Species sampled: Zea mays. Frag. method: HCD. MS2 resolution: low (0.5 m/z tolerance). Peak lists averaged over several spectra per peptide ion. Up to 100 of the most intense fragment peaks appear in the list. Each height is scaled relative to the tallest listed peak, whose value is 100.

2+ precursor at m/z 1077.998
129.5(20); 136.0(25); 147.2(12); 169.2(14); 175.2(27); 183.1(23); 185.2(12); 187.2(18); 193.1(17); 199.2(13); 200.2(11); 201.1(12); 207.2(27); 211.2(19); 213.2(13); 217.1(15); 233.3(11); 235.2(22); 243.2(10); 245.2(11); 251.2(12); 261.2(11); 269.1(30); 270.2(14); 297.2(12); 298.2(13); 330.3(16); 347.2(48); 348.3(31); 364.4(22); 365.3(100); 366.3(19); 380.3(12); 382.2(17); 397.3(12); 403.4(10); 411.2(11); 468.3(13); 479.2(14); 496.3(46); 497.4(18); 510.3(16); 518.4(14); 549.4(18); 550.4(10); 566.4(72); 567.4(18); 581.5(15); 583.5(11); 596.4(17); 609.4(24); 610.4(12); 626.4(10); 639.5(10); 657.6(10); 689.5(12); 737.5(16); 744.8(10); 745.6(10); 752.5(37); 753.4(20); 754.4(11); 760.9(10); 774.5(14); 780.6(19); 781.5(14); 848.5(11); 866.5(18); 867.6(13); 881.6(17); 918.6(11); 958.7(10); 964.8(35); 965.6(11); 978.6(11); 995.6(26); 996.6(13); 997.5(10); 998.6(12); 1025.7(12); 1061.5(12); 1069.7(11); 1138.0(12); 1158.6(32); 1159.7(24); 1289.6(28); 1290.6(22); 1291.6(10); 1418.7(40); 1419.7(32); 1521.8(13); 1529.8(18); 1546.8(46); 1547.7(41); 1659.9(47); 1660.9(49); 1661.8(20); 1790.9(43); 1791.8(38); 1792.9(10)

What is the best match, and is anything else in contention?
NLHMLQEMYNEWPFFR
P(correct): 0.99
Runners-up: none found

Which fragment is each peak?
y1 +R: 175.2
y4 +PFF: 566.4
y5 +W: 752.5
y6 +E: 881.6
y7 +N: 995.6
y8 +Y: 1158.6
y9 +M: 1289.6
y10 +E: 1418.7
y11 +Q: 1546.8
y12 +L: 1659.9
y13 +M: 1790.9
y14++ +H: 964.8
b3 +NLH: 365.3
b4 +M: 496.3
b5 +L: 609.4
b6 +Q: 737.5
b7 +E: 866.5
y4-NH3: 549.4
b2-NH3: 211.2
b3-H2O: 347.2
b4-NH3: 479.2
b7-H2O: 848.5
a4: 468.3
b3 iso1: 366.3
b4 iso1: 497.4
y4 iso1: 567.4
b5 iso1: 610.4
y5 iso1: 753.4
b7 iso1: 867.6
y7 iso1: 996.6
y8 iso1: 1159.7
y9 iso1: 1290.6
y10 iso1: 1419.7
y11 iso1: 1547.7
y12 iso1: 1660.9
y13 iso1: 1791.8

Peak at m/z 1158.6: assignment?
m/z 1158.6 is y8: the last 8 residues (YNEWPFFR), charge 1+.